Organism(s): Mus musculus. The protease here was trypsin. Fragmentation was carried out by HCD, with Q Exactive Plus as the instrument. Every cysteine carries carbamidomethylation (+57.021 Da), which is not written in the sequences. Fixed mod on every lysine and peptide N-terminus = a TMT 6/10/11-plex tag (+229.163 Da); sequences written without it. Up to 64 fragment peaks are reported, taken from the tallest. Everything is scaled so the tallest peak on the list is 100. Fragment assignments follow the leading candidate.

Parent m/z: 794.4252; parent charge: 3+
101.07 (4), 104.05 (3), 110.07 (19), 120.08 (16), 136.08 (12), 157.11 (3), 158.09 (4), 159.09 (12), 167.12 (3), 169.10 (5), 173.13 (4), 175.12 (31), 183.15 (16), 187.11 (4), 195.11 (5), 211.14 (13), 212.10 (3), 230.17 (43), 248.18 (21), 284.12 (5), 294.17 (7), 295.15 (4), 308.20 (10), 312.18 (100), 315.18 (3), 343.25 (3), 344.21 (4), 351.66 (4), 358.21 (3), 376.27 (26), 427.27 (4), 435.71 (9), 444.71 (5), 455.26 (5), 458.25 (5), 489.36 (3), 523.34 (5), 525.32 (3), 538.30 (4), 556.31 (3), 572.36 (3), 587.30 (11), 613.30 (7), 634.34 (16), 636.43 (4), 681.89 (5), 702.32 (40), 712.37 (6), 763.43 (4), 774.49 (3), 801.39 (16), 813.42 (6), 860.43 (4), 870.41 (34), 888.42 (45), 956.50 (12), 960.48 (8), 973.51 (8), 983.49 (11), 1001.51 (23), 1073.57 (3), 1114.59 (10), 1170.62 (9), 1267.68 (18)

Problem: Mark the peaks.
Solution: 175.12 y1; 312.18 y2; 613.30 y5; 712.37 y6; 813.42 y7; 960.48 y8; 1073.57 y9; 1170.62 y10; 1267.68 y11; 634.34 y11++; 344.21 b1; 458.25 b2; 587.30 b3; 702.32 b4; 801.39 b5; 888.42 b6; 1001.51 b7; 1114.59 b8; 157.11 y1-H2O; 158.09 y1-NH3; 294.17 y2-H2O; 295.15 y2-NH3; 870.41 b6-H2O; 983.49 b7-H2O; 860.43 a6; 973.51 a7; 167.12 internal PP-CO; 169.10 internal VS-H2O; 183.15 internal IP-CO; 187.11 internal VS; 195.11 internal PP; 211.14 internal IP; 308.20 internal IPP; 358.21 internal PLF; 455.26 internal PPLF; 556.31 internal PPLFT; 110.07 immonium H; 120.08 immonium F; 230.17 tag ion

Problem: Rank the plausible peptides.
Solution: NNEDVSIIPPLFTVSVDHR [confident]

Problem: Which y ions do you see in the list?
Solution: y1, y2, y5, y6, y7, y8, y9, y10 and y11.